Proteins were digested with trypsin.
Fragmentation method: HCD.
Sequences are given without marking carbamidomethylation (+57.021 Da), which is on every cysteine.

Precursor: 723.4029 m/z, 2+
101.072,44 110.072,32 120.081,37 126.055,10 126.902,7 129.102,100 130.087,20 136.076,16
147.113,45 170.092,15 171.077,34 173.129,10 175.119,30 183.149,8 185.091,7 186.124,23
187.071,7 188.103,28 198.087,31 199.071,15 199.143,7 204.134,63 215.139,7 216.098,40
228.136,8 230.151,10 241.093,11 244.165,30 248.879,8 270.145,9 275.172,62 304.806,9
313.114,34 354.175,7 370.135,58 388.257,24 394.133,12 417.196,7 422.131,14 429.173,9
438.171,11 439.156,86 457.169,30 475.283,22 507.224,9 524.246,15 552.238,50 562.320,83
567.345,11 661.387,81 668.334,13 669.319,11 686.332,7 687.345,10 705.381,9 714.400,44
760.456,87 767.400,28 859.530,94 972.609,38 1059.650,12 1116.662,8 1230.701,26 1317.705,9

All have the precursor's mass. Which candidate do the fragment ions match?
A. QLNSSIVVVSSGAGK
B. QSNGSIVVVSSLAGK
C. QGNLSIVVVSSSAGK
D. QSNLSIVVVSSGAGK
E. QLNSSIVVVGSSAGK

B = QSNGSIVVVSSLAGK.

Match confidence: confident
Peaks accounted for: 101.072 a1; 129.102 y1-H2O; 130.087 y1-NH3; 147.113 y1; 186.124 y2-H2O; 188.103 a2; 198.087 b2-H2O; 199.071 b2-NH3; 199.143 internal VV; 204.134 y2; 216.098 b2; 275.172 y3; 313.114 b3-NH3; 370.135 b4-NH3; 388.257 y4; 457.169 b5-NH3; 475.283 y5; 562.320 y6; 661.387 y7; 668.334 b7-H2O; 669.319 b7-NH3; 714.400 prec-H2O++; 760.456 y8; 767.400 b8-H2O; 859.530 y9; 972.609 y10; 1059.650 y11; 1116.662 y12; 1230.701 y13